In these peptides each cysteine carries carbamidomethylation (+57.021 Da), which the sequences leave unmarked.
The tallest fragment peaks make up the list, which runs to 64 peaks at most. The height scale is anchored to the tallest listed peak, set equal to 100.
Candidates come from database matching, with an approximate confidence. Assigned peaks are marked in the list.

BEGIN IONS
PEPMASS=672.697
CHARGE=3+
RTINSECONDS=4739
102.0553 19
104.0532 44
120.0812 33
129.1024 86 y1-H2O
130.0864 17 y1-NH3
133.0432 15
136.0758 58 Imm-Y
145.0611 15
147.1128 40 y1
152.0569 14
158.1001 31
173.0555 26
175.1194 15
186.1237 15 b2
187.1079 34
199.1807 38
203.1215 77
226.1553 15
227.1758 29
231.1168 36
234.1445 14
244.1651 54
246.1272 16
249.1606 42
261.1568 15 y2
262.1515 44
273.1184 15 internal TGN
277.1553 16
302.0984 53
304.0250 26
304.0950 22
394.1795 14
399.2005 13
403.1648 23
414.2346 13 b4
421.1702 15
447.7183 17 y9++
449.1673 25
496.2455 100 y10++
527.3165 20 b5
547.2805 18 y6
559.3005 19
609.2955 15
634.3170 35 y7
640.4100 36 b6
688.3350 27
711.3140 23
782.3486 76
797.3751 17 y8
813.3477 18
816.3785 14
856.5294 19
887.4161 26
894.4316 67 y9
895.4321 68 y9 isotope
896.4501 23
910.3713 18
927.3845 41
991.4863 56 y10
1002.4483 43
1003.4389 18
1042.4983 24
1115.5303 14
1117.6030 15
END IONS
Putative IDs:
#1 GKDILIITGNPPYSGASANK	99%
Modified residues: none
Molecular formula: C89H146N24O29
Matched intensity: 36%
Bonds covered: 11 of 19
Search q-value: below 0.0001
From protein: site-specific DNA-methyltransferase (adenine-specific) (HCBAA847_1047, A0AAI8MM77)
Taxon: Helicobacter cinaedi
Measured neutral mass: 2015.069 Da

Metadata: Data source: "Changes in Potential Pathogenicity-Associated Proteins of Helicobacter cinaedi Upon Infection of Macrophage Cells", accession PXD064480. Sample source (organism): Helicobacter cinaedi CCUG 18818 = ATCC BAA-847. Sample conditions: strain: ATCC BAA-847. Protein digestion was performed with trypsin. Note that the instrument was Q Exactive HF.